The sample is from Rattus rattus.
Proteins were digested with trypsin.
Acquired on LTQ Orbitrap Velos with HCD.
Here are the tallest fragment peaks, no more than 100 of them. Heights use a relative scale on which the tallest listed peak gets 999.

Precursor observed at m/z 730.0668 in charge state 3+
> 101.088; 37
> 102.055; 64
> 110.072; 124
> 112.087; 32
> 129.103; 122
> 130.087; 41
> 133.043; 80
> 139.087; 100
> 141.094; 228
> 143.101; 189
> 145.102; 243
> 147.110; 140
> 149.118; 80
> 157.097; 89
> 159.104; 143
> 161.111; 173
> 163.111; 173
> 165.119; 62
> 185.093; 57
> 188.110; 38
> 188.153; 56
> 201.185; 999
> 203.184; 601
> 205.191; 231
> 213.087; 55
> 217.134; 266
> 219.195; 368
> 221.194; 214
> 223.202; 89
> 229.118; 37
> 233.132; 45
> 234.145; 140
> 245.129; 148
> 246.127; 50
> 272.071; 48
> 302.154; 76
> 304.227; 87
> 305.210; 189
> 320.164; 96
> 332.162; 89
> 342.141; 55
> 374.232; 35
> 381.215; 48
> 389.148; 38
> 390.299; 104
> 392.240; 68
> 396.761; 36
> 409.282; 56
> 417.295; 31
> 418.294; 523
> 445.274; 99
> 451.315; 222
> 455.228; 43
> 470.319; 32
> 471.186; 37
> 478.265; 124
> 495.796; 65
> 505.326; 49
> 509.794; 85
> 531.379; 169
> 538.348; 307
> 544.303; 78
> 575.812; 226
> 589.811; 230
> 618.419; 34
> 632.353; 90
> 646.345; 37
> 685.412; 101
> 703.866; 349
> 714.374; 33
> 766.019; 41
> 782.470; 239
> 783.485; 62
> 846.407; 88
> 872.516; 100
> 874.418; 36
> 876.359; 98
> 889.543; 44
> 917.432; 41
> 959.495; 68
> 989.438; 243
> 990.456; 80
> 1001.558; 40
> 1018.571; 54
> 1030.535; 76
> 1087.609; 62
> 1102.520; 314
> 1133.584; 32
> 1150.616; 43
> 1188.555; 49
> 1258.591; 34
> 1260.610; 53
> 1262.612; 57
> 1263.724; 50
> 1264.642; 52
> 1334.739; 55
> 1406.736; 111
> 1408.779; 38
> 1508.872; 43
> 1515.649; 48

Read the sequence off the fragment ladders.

Neutral precursor mass: 2187.179 Da, from m/z 730.0668 at charge 3+.

y fragments, read from the C-terminus, starting with one water and one proton (19.018):
y1 451.315: +432.297 = K(+304.21)
y2 538.348: +87.033 = S
y3 685.412: +147.064 = F
y4 782.470: +97.058 = P
What remains between the final y ion and the whole peptide (MH+)? 1405.72 = an unread stretch

Reading from the N-terminal end, the b series starts at a proton (1.007):
b1 418.294: +417.287 = L/I with the terminal +304.21
b2 531.379: +113.085 = L/I
b3 618.419: +87.040 = S
b5 889.543: +271.124 = maybe D + R; order not shown
b6 1018.571: +129.028 = E

Given the precursor mass, the b ion at 1018.571 and the y ion at 782.470 break bonds that are 388.15 apart: an unread stretch

Partial sequence: (+304.21)-LLS[gap 271.124]E[gap 388.15]PFSK(+304.21). Each L may be isoleucine.

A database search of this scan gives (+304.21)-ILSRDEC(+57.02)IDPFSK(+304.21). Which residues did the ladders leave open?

271.124: RD, 271.128 by calculation
388.15: C(+57.02)ID, 388.142 by calculation
Peptide mass: 2187.182 Da (calculated).

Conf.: very high
Labelled peaks:
451.315,y1
538.348,y2
685.412,y3
782.470,y4
418.294,b1
531.379,b2
618.419,b3
889.543,b5
445.274,b5^2
1018.571,b6
509.794,b6^2
589.811,b7^2
646.345,b8^2
1406.736,b9
703.866,b9^2
872.516,b5-NH3
1001.558,b6-NH3
390.299,a1
332.162,int PFS
389.148,int C(+57.02)ID
102.055,imm. E
112.087,imm. R-NH3
133.043,imm. C(cam)
305.210,intact tag
783.485,y4 M+1